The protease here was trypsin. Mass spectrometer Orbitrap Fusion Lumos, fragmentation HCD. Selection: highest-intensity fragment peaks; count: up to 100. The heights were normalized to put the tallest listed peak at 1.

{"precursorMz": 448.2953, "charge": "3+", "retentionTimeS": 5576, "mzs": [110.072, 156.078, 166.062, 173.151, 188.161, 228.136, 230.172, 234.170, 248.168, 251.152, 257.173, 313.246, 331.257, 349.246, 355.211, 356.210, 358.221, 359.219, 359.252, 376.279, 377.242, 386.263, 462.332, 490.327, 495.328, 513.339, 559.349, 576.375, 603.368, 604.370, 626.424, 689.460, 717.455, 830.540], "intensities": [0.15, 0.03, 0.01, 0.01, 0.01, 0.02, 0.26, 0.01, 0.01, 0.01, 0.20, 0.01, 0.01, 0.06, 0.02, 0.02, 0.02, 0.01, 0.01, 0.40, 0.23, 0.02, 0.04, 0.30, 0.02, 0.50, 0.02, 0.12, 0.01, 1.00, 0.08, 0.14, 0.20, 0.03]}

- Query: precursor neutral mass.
  1341.864 Da, i.e. (m/z − 1.00728) × 3.

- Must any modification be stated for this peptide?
  Yes; a TMT 6/10/11-plex tag on the N-terminus and a TMT 6/10/11-plex tag on K7.

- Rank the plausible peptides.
  (+229.16)-FLNIIHK(+229.16)
How sure: 99%

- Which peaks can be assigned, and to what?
  110.072 (imm. H); 228.136 (int. LN); 230.172 (intact tag); 251.152 (int. IH); 257.173 (y2++); 349.246 (a1); 359.252 (y1-NH3); 376.279 (y1); 377.242 (b1); 462.332 (a2); 490.327 (b2); 495.328 (y2-H2O); 513.339 (y2); 576.375 (a3); 604.370 (b3); 626.424 (y3); 689.460 (a4); 717.455 (b4); 830.540 (b5)

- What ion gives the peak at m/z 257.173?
  The annotation at m/z 257.173 is y2++, which stands for the last 2 residues (HK), charge 2+.

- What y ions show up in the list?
  y1, y2 and y3.